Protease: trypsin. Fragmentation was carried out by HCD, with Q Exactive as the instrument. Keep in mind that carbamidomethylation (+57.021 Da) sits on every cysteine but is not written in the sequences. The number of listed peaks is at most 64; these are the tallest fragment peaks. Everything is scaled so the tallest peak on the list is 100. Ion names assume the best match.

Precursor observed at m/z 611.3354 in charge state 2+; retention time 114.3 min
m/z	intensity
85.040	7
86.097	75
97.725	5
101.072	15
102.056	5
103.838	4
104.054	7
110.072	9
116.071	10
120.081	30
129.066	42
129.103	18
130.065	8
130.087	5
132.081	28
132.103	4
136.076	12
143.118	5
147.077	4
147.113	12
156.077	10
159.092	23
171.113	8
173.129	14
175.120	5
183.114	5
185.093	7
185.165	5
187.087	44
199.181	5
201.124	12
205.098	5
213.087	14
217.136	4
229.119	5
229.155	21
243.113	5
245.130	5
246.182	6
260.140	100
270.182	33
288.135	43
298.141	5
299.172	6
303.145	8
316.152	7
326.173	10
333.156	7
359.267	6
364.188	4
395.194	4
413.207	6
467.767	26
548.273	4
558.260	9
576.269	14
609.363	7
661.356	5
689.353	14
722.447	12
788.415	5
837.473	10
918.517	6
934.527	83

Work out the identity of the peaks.
147.113 y(1); 246.182 y(2); 359.267 y(3); 609.363 y(5); 722.447 y(6); 837.473 y(7); 934.527 y(8); 467.767 y(8)^2+; 288.135 b(2); 129.103 y(1)-H2O; 130.087 y(1)-NH3; 229.155 y(2)-NH3; 260.140 a(2); 173.129 int(LS-CO); 183.114 int(LS-H2O); 185.093 int(PD-CO); 201.124 int(LS); 213.087 int(PD); 229.119 int(DL); 298.141 int(DLS-H2O); 316.152 int(DLS); 326.173 int(PDL); 364.188 int(LSY); 413.207 int(PDLS); 576.269 int(PDLSY); 689.353 int(PDLSYI); 86.097 L/I immonium; 136.076 Y immonium; 159.092 W immonium

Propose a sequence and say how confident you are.
1. TWPDLSYIVK 99%

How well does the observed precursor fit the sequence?
theoretical_mz=611.3293; error=+9.9 ppm.